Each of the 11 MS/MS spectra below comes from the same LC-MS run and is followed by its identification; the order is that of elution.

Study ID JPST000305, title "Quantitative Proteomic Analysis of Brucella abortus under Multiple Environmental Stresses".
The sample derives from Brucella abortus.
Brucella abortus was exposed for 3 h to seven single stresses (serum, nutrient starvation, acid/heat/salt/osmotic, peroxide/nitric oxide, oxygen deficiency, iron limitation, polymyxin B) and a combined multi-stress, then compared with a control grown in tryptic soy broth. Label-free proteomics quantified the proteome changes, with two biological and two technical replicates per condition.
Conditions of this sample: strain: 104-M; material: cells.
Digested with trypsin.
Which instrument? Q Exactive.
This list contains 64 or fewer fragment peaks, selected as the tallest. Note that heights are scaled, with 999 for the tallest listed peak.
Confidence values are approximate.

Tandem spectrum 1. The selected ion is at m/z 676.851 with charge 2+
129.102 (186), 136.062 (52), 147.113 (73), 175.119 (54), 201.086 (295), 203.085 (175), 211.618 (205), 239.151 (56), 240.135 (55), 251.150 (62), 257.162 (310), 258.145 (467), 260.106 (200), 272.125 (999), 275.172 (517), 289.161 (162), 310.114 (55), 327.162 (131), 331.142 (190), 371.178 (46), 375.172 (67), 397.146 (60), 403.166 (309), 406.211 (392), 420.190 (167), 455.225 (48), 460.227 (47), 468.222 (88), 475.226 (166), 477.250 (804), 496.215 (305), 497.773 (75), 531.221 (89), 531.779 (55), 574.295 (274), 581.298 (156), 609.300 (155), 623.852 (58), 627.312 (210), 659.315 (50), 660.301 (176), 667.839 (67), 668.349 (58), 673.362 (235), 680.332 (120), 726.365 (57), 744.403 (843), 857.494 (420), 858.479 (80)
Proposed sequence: VSGDHIAVVGENR, probability 99%
Molecular formula: C56H93N19O20
Monoisotopic mass: 1351.6844 Da
Bond coverage: 9 of 12
Order taken from the database: S2-D4, G10-E11
Marked peaks: 175.12 (y1), 289.16 (y2), 475.23 (y4), 574.30 (y5), 673.36 (y6), 744.40 (y7), 857.49 (y8), 497.77 (y9^2+), 627.31 (y12^2+), 496.22 (b5), 609.30 (b6), 680.33 (b7), 468.22 (a5), 667.84 (parent-H2O^2+), 310.11 (GDH internal), 397.15 (SGDH internal)

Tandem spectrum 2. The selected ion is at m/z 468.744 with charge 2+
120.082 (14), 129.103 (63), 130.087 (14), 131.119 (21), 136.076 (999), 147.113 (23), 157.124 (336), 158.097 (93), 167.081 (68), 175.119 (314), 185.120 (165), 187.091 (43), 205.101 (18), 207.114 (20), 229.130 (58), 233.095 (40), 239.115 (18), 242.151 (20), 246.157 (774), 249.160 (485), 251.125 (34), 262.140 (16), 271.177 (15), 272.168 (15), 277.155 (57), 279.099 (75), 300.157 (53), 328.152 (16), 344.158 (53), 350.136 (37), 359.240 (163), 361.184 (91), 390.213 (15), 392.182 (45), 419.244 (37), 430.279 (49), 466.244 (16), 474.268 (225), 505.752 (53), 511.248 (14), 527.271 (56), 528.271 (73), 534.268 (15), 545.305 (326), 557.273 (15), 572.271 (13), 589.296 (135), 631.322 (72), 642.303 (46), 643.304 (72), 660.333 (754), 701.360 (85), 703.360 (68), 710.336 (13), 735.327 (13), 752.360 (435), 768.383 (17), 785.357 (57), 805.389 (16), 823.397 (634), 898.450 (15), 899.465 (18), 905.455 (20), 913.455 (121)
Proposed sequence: LYDAIDAR, probability 99%
Molecular formula: C41H65N11O14
Monoisotopic mass: 935.4712 Da
Bond coverage: 7 of 7
Order taken from the database: none
Marked peaks: 175.12 (y1), 246.16 (y2), 361.18 (y3), 474.27 (y4), 545.31 (y5), 660.33 (y6), 823.40 (y7), 277.16 (b2), 392.18 (b3), 229.13 (y2-NH3), 344.16 (y3-NH3), 643.30 (y6-NH3), 805.39 (y7-H2O), 249.16 (a2), 279.10 (YD internal), 300.16 (DAI internal), 350.14 (YDA internal), 136.08 (immonium Y)

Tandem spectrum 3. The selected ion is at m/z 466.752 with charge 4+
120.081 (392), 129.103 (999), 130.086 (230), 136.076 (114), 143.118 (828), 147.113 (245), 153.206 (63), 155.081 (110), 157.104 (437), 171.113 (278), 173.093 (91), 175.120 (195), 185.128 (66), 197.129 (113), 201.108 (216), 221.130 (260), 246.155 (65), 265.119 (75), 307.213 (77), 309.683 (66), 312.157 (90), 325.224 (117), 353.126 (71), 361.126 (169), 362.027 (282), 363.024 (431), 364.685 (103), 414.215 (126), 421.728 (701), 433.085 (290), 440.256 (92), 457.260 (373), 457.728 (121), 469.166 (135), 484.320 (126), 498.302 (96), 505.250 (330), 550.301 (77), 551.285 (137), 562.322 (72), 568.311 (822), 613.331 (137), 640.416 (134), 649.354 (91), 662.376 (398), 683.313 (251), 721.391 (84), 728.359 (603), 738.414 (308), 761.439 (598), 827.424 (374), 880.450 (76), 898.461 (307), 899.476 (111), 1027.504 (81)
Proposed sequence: KPVDQLGVEAVDDHTLK, probability 99%
Molecular formula: C81H134N22O28
Monoisotopic mass: 1862.9738 Da
Bond coverage: 11 of 16
Order taken from the database: K1-V3, L6-G7, H14-L16
Marked peaks: 147.11 (y1), 498.30 (y4), 613.33 (y5), 728.36 (y6), 364.69 (y6^2+), 827.42 (y7), 414.22 (y7^2+), 898.46 (y8), 1027.50 (y9), 325.22 (b3), 440.26 (b4), 568.31 (b5), 738.41 (b7), 129.10 (y1-H2O), 130.09 (y1-NH3), 880.45 (y8-H2O), 505.25 (y9-H2O^2+), 307.21 (b3-H2O), 550.30 (b5-H2O), 551.29 (b5-NH3), 721.39 (b7-NH3), 312.16 (PVD internal), 469.17 (DDHT internal)

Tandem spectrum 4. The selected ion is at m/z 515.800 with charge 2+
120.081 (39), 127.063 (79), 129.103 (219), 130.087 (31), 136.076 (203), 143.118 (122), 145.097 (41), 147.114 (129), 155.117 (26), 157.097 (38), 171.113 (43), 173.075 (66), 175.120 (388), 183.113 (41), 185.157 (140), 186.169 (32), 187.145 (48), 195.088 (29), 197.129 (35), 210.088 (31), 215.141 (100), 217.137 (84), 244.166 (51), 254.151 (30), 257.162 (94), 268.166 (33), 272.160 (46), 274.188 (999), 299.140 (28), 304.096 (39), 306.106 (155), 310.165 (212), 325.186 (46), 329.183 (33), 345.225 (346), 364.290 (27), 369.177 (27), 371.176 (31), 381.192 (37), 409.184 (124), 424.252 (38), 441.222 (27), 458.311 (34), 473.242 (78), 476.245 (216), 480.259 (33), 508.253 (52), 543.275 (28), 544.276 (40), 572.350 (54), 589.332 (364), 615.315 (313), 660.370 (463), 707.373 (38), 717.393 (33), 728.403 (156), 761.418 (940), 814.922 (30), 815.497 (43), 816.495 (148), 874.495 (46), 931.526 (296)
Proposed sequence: VGITAISDVR, probability 99%
Molecular formula: C44H79N13O15
Monoisotopic mass: 1029.5819 Da
Bond coverage: 8 of 9
Order taken from the database: S7-D8
Marked peaks: 175.12 (y1), 274.19 (y2), 476.25 (y4), 589.33 (y5), 660.37 (y6), 761.42 (y7), 874.50 (y8), 931.53 (y9), 157.10 (b2), 257.16 (y2-NH3), 424.25 (b5-H2O), 129.10 (a2), 143.12 (GI-CO internal), 171.11 (GI internal), 187.15 (IT-CO internal), 197.13 (IT-H2O internal), 215.14 (IT internal), 254.15 (GIT-H2O internal), 272.16 (GIT internal)
Likely also present: GDMIAAYYK (2+), giving 147.11 (y1), 304.10 (b3), 473.24 (y3), 544.28 (y4), 615.32 (y5), 728.40 (y6)

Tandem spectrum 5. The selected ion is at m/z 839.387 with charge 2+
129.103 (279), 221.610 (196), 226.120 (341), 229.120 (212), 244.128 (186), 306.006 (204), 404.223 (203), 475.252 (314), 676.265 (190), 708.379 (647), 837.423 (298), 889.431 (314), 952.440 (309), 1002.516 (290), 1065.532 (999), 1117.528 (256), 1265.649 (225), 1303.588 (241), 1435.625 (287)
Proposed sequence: DKMDADLADLDAGAEK, probability 90%
Molecular formula: C68H112N18O29S
Monoisotopic mass: 1676.7563 Da
Bond coverage: 6 of 15
Order taken from the database: D1-K2, D4-A5, A8-D11, A12-K16
Marked peaks: 475.25 (y5), 889.43 (y9), 1002.52 (y10), 1117.53 (y11), 1303.59 (y13), 244.13 (b2), 676.27 (b6), 129.10 (y1-H2O), 226.12 (b2-H2O)
Likely also present: IDGQSILDEPGHELR (2+), giving 229.12 (b2), 708.38 (y6), 837.42 (y7), 1065.53 (y9), 1265.65 (y11)

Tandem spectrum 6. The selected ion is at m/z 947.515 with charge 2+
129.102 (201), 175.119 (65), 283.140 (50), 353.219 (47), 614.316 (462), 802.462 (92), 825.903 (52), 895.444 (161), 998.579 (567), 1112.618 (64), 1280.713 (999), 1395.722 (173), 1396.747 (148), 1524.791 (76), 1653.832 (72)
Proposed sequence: KIEQDPANPVWLQTVR, probability 90%
Molecular formula: C85H136N24O25
Monoisotopic mass: 1893.0108 Da
Bond coverage: 5 of 15
Order taken from the database: K1-D5, P6-A7, P9-V10, W11-V15
Marked peaks: 175.12 (y1), 802.46 (y6), 998.58 (y8), 1112.62 (y9), 1280.71 (y11), 614.32 (b5), 353.22 (b3-H2O), 283.14 (PAN internal)

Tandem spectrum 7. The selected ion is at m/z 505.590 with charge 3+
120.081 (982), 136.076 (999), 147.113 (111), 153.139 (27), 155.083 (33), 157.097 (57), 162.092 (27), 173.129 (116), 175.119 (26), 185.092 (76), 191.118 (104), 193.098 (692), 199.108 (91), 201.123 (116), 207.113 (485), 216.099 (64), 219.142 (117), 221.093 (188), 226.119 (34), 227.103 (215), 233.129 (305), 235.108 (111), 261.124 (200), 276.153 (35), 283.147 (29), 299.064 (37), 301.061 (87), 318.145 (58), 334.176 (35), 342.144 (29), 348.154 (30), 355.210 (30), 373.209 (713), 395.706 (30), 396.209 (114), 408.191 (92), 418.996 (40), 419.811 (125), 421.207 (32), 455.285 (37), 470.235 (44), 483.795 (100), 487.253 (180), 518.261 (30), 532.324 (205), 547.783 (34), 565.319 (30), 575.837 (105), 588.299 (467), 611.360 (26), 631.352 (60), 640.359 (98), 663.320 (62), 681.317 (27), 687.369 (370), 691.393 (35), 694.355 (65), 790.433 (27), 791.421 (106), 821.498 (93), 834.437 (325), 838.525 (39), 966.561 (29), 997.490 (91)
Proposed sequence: GYLSPYFVTNPEK, probability 99%
Molecular formula: C72H103N15O21
Monoisotopic mass: 1513.7453 Da
Bond coverage: 11 of 12
Order taken from the database: G1-Y2
Marked peaks: 147.11 (y1), 276.15 (y2), 373.21 (y3), 487.25 (y4), 588.30 (y5), 687.37 (y6), 834.44 (y7), 997.49 (y8), 547.78 (y9^2+), 221.09 (b2), 334.18 (b3), 421.21 (b4), 518.26 (b5), 681.32 (b6), 663.32 (b6-H2O), 193.10 (a2), 157.10 (SP-CO internal), 173.13 (LS-CO internal), 185.09 (SP internal), 199.11 (PE-CO internal), 201.12 (LS internal), 216.10 (TN internal), 227.10 (PE internal), 233.13 (PY-CO internal), 261.12 (PY internal), 348.15 (SPY internal), 408.19 (PYF internal), 120.08 (immonium F), 136.08 (immonium Y)

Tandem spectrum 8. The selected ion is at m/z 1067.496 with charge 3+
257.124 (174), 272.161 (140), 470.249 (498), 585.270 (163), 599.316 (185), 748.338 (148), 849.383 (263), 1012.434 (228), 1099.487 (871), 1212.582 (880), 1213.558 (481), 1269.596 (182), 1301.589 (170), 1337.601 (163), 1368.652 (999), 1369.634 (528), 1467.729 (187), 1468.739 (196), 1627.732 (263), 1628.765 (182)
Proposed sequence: TGLQQASLEEGQMEAC[Carbamidomethyl]VGVLSYTYDHSAR, probability 90%
Molecular formula: C134H210N38O49S2
Monoisotopic mass: 3199.4550 Da
Bond coverage: 12 of 28
Order taken from the database: T1-L3, Q4-A6, S7-A15, G18-V19, H26-R29
Marked peaks: 470.25 (y4), 585.27 (y5), 748.34 (y6), 849.38 (y7), 1012.43 (y8), 1099.49 (y9), 1212.58 (y10), 1368.65 (y12), 1467.73 (y13), 1627.73 (y14), 1301.59 (y23^2+), 272.16 (b3), 599.32 (b6), 257.12 (QQ internal), 1468.74 (y13 13C)

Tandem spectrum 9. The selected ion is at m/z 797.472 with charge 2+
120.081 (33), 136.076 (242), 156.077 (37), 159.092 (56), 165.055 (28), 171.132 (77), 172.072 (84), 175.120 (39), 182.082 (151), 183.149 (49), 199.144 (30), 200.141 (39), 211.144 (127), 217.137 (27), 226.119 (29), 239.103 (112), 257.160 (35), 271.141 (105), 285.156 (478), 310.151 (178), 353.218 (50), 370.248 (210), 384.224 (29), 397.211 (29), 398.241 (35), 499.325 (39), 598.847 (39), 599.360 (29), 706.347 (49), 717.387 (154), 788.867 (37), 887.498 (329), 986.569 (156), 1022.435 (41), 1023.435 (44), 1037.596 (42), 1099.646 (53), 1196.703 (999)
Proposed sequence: IGNIPLVGIGGLSVER, probability 90%
Molecular formula: C71H124N20O21
Monoisotopic mass: 1592.9250 Da
Bond coverage: 7 of 15
Order taken from the database: I1-N3, G8-I9, G10-E15
Marked peaks: 175.12 (y1), 717.39 (y7), 887.50 (y9), 986.57 (y10), 1099.65 (y11), 1196.70 (y12), 598.85 (y12^2+), 285.16 (b3), 398.24 (b4), 257.16 (a3), 370.25 (a4), 172.07 (GN internal), 183.15 (IP-CO internal), 211.14 (IP internal)

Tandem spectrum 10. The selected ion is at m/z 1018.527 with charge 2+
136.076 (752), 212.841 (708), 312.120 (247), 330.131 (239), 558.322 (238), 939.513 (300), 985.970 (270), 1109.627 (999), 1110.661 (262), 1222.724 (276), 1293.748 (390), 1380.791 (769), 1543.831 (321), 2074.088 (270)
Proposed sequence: EEAYYSALGIISGFYKPK, probability 90%
Molecular formula: C97H142N20O28
Monoisotopic mass: 2035.0302 Da
Bond coverage: 7 of 17
Order taken from the database: E1-A3, G9-I10, I11-K18
Marked peaks: 939.51 (y8), 1109.63 (y10), 1222.72 (y11), 1293.75 (y12), 1380.79 (y13), 1543.83 (y14), 330.13 (b3), 312.12 (b3-H2O), 136.08 (immonium Y)

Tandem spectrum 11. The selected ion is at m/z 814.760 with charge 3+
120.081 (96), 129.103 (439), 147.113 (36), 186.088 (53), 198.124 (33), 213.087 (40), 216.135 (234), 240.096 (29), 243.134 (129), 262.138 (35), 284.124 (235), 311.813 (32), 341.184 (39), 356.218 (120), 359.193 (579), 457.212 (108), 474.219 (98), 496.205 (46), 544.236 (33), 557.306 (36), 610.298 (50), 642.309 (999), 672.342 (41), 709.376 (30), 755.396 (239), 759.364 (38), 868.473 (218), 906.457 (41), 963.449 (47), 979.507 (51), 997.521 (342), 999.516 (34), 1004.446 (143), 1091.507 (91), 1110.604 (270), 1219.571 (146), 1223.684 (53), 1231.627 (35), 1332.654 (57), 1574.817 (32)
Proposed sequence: SKPMLDSFGQQLIELLPADPDK, probability 99%
Molecular formula: C109H176N26O35S
Monoisotopic mass: 2441.2512 Da
Bond coverage: 16 of 21
Order taken from the database: S1-K2, P3-L5, F8-G9, P17-A18
Marked peaks: 147.11 (y1), 262.14 (y2), 359.19 (y3), 474.22 (y4), 642.31 (y6), 755.40 (y7), 868.47 (y8), 997.52 (y9), 1110.60 (y10), 1223.68 (y11), 216.14 (b2), 557.31 (b5), 672.34 (b6), 759.36 (b7), 963.45 (b9), 1091.51 (b10), 1219.57 (b11), 610.30 (b11^2+), 1332.65 (b12), 1574.82 (b14), 129.10 (y1-H2O), 341.18 (y3-H2O), 979.51 (y9-H2O), 198.12 (b2-H2O), 186.09 (GQ internal), 213.09 (DP internal), 243.13 (IE internal), 284.12 (PAD internal), 356.22 (LIE internal), 457.21 (PMLD internal), 496.21 (PADPD internal), 120.08 (immonium F)